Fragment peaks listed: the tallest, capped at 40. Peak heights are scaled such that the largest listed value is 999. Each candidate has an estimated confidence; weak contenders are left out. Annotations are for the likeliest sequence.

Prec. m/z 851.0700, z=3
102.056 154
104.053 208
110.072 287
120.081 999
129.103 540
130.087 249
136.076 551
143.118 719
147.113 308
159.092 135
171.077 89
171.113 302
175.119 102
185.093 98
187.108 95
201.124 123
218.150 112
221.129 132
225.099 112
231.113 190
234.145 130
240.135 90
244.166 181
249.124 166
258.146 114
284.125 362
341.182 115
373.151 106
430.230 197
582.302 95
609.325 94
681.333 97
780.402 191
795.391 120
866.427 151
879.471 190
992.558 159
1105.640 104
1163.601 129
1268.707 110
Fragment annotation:
mz,ion
147.113,y1
218.150,y2
430.230,y4
681.333,y6
780.402,y7
879.471,y8
992.558,y9
1105.640,y10
1268.707,y11
171.113,b2
258.146,b3
129.103,y1-H2O
130.087,y1-NH3
201.124,y2-NH3
240.135,b3-H2O
341.182,b4-H2O
143.118,a2
221.129,internal TF-CO
231.113,internal TF-H2O
249.124,internal TF
284.125,internal PDA
102.056,imm E
104.053,imm M
110.072,imm H
120.081,imm F
136.076,imm Y
Match: GISTFTDEDN[+0.9840]AMYLLVVNHPDAK (85%); or GISTFTDEDNAMYLLVVNHPDAK with an M+1 precursor (10%)
The extra dalton could be deamidation or an isotope peak.
Mods: deamidation on N10
Theoretical neutral mass: 2550.1948 Da
Bond coverage: 11 of 22
Source protein: Serum paraoxonase/arylesterase 1 (PON1, P27169)
Residues: 116-138
Organism: Homo sapiens
Residues the ladder does not order: G1-I2, T4-M12, N18-H19, P20-D21

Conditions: Sample organism: Homo sapiens. The fragments were produced by HCD.